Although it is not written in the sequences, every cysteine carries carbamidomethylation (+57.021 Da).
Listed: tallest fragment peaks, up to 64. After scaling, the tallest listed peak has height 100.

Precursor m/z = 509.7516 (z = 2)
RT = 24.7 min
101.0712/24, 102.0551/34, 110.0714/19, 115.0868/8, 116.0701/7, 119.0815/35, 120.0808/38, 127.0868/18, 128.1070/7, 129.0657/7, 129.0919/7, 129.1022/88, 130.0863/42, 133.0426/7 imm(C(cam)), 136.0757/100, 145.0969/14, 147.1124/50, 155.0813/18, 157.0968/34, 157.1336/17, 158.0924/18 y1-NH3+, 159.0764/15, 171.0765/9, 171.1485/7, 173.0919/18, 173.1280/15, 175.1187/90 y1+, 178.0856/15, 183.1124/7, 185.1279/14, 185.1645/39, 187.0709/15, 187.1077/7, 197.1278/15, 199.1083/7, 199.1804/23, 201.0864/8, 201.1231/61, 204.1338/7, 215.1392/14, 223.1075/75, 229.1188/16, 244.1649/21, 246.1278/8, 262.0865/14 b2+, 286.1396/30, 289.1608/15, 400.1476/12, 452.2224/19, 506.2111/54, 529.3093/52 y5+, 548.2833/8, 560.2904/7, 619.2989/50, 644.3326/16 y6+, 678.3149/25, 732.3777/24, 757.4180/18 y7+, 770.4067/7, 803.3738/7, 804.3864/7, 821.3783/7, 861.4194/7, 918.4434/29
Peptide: TCLDGPSLR
Est. probability: 90%
Formula: C41H71N13O15S
Mass error: -2.6 ppm
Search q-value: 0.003
Organism: Phaeodactylum tricornutum
Observed mass: 1017.489 Da
Order taken from the database: T1-C2, G5-L8

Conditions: The sample material stems from Phaeodactylum tricornutum. The sample: strain: Pt1 CCMP2561; material: cells; time: 7 days. The protein sample was treated with trypsin for digestion. Recorded with HCD fragmentation (instrument: Q Exactive HF).